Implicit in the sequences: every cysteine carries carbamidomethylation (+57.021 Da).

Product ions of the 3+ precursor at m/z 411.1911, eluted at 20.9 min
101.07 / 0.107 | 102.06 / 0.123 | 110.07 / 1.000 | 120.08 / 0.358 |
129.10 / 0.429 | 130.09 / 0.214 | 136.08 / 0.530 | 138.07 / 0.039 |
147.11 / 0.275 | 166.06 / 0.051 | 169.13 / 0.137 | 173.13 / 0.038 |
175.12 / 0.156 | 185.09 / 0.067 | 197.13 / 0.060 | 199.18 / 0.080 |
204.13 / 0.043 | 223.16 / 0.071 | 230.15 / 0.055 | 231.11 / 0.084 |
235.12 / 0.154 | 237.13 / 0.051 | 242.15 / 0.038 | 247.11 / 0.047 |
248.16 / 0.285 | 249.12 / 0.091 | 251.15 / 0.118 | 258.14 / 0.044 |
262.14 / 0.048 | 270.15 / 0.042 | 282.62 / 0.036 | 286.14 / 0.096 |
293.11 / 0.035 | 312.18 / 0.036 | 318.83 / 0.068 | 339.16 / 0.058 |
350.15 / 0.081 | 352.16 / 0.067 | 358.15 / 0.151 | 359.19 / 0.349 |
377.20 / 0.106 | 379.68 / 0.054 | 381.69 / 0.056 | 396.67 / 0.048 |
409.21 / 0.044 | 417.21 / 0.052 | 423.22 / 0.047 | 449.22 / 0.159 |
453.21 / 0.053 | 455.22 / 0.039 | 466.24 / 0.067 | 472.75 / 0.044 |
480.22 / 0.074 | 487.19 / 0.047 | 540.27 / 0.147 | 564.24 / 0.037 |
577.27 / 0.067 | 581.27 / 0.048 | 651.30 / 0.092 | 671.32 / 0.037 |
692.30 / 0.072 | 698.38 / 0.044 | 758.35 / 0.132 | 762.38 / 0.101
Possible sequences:
#1 DPHVDQYETK (near certain, 99%)
Mods: none; Elemental formula: C53H78N14O20; Error: -0.2 ppm; Intensity explained: 62%; Backbone bonds with an ion: 7 of 9; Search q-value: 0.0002; Protein match: EH domain-binding protein 1-like protein 1 (Ehbp1l1, Q99MS7); Position in protein: 87-96; Protein's organism: Mus musculus
Identified fragments:
101.07 / 0.107 imm. Q | 102.06 / 0.123 imm. E | 110.07 / 1.000 imm. H | 120.08 / 0.358 ? |
129.10 / 0.429 y1-H2O | 130.09 / 0.214 y1-NH3 | 136.08 / 0.530 imm. Y | 138.07 / 0.039 ? |
147.11 / 0.275 y1 | 166.06 / 0.051 ? | 169.13 / 0.137 ? | 173.13 / 0.038 ? |
175.12 / 0.156 ? | 185.09 / 0.067 a2 | 197.13 / 0.060 ? | 199.18 / 0.080 ? |
204.13 / 0.043 ? | 223.16 / 0.071 ? | 230.15 / 0.055 y2-H2O | 231.11 / 0.084 ? |
235.12 / 0.154 internal-PH | 237.13 / 0.051 internal-HV | 242.15 / 0.038 ? | 247.11 / 0.047 ? |
248.16 / 0.285 y2 | 249.12 / 0.091 ? | 251.15 / 0.118 ? | 258.14 / 0.044 ? |
262.14 / 0.048 ? | 270.15 / 0.042 ? | 282.62 / 0.036 b5++ | 286.14 / 0.096 ? |
293.11 / 0.035 internal-YE | 312.18 / 0.036 ? | 318.83 / 0.068 ? | 339.16 / 0.058 ? |
350.15 / 0.081 b3 | 352.16 / 0.067 internal-HVD | 358.15 / 0.151 ? | 359.19 / 0.349 y3-H2O |
377.20 / 0.106 y3 | 379.68 / 0.054 ? | 381.69 / 0.056 ? | 396.67 / 0.048 ? |
409.21 / 0.044 ? | 417.21 / 0.052 ? | 423.22 / 0.047 ? | 449.22 / 0.159 b4 |
453.21 / 0.053 ? | 455.22 / 0.039 ? | 466.24 / 0.067 ? | 472.75 / 0.044 ? |
480.22 / 0.074 internal-HVDQ | 487.19 / 0.047 ? | 540.27 / 0.147 y4 | 564.24 / 0.037 b5 |
577.27 / 0.067 internal-PHVDQ | 581.27 / 0.048 ? | 651.30 / 0.092 y5-NH3 | 671.32 / 0.037 ? |
692.30 / 0.072 b6 | 698.38 / 0.044 ? | 758.35 / 0.132 ? | 762.38 / 0.101 ?

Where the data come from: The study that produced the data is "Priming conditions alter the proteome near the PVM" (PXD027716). Species: Mus musculus. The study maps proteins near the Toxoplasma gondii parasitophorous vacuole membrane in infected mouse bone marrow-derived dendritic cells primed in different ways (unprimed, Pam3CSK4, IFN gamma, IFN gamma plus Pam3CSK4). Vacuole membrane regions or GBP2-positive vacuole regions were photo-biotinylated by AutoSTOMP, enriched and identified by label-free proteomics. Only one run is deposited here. Sample details: strain: T. gondii ME49 expressing GFP and luciferase; material: bone marrow-derived dendritic cells; treatment: Toxoplasma gondii infection; time: 2 h post-infection. The digest was prepared with trypsin. How were the spectra acquired? On Q Exactive HF, using HCD.